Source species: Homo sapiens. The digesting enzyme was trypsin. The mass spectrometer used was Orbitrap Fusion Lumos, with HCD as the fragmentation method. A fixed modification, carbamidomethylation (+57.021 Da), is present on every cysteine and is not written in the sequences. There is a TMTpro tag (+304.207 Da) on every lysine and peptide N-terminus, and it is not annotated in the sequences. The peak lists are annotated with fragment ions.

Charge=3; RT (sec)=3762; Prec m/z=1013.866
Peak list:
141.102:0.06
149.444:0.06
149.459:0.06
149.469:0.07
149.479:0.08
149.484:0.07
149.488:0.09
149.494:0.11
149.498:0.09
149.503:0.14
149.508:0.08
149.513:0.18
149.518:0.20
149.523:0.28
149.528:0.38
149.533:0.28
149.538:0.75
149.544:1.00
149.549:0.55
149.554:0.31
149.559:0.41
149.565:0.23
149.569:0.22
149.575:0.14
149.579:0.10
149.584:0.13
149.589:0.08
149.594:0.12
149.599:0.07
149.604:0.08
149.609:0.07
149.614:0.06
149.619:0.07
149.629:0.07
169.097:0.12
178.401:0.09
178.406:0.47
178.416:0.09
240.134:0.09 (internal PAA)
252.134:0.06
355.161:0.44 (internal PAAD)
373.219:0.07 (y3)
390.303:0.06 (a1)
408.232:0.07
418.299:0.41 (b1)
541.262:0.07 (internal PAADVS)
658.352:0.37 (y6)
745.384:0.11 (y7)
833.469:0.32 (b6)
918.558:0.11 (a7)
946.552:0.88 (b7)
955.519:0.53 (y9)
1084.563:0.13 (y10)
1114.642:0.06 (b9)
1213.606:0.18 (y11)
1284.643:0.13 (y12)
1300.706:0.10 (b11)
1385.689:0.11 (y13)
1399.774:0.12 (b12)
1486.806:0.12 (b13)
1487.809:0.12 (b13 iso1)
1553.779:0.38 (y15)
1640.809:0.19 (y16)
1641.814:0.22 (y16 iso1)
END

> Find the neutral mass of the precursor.
Multiplying (m/z − 1.00728) by 3 gives a neutral mass of 3038.576 Da.

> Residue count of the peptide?
Residue count: 28.

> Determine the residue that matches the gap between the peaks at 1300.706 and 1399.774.
The separation is 99.068, consistent with valine (V) at residue mass 99.068.

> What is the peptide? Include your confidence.
LPSSSGLPAADVSPATAEEPLSPSTPTR - 99%

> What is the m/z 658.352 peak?
What appears at m/z 658.352 is y6, namely the last 6 residues (PSTPTR), charge 1+.

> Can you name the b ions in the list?
b1, b6, b7, b9, b11, b12 and b13.

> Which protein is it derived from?
Zinc finger ZZ-type and EF-hand domain-containing protein 1 (ZZEF1, O43149), residues 1497 to 1524.